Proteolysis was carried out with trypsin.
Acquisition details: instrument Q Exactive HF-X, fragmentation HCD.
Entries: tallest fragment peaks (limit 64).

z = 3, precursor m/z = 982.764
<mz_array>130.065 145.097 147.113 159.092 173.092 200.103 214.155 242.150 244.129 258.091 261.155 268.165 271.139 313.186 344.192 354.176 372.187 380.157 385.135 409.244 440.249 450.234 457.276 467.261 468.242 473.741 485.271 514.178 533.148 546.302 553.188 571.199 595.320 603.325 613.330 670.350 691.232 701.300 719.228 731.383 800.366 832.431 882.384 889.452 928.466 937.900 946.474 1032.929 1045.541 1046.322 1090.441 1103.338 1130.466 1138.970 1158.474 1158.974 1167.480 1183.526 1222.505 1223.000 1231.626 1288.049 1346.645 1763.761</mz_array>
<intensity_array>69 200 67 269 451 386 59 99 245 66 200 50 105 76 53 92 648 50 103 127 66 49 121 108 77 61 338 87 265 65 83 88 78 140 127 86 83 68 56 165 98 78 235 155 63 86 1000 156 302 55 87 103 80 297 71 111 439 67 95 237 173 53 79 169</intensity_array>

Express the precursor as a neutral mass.
(m/z − 1.00728) × 3 = 2945.270 Da.

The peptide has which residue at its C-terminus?
The residue is lysine (K).

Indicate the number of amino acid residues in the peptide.
Its length is 28 residues.

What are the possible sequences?
TAAQIQGPN[+0.9840]GDEPC[+57.0215]C[+57.0215]DWVGGTGAGHYVK, almost certain

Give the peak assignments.
a2 = 145.097, y1 = 147.113, immonium W = 159.092, b2 = 173.092, int AQ = 200.103, int QI-CO = 214.155, int QI = 242.150, b3 = 244.129, int PC[+57.0215] = 258.091, int AAQ = 271.139, int AQI = 313.186, a4 = 344.192, b4-H2O = 354.176, b4 = 372.187, int PN[+0.9840]GD = 385.135, y3 = 409.244, a5 = 457.276, b5-H2O = 467.261, b5-NH3 = 468.242, y10++ = 473.741, b5 = 485.271, int PN[+0.9840]GDE = 514.178, int PC[+57.0215]C[+57.0215]D = 533.148, y4 = 546.302, b6-H2O = 595.320, y5 = 603.325, b6 = 613.330, b7 = 670.350, int PC[+57.0215]C[+57.0215]DW = 719.228, y7 = 731.383, y8 = 832.431, y16++ = 882.384, y9 = 889.452, y10-H2O = 928.466, y17-H2O++ = 937.900, y10 = 946.474, y19++ = 1032.929, y11 = 1045.541, y20++ = 1090.441, y21-NH3++ = 1130.466, y21++ = 1138.970, y22-H2O++ = 1158.474, y22-NH3++ = 1158.974, y22++ = 1167.480, b12 = 1183.526, y23-H2O++ = 1222.505, y23-NH3++ = 1223.000, y12 = 1231.626, y24++ = 1288.049, y13 = 1346.645, y16 = 1763.761

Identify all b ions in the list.
b2, b3, b4, b5, b6, b7 and b12.